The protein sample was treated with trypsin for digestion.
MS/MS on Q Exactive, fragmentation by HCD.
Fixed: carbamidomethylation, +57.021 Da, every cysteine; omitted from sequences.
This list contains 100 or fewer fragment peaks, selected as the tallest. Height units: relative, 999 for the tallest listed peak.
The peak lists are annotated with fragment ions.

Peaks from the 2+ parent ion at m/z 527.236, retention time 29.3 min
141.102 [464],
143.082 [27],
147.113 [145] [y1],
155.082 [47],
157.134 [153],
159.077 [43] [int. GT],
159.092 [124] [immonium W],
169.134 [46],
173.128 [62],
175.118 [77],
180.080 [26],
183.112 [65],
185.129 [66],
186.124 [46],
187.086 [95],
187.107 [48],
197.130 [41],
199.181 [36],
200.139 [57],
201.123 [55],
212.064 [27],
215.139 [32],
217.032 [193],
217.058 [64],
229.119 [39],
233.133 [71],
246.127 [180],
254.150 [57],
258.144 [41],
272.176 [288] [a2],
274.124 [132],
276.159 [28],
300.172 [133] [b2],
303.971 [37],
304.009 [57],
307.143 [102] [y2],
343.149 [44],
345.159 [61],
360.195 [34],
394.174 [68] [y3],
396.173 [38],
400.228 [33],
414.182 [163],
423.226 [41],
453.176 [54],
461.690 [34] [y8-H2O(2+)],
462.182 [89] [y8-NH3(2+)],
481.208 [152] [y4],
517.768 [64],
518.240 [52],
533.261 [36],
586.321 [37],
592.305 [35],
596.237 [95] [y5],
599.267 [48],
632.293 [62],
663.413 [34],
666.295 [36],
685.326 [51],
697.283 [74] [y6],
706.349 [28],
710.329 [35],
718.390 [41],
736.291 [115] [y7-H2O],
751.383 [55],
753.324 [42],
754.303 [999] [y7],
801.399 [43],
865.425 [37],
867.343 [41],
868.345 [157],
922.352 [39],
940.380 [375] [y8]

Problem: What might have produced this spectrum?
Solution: IWGTDSSCK [high]

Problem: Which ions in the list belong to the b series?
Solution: b2.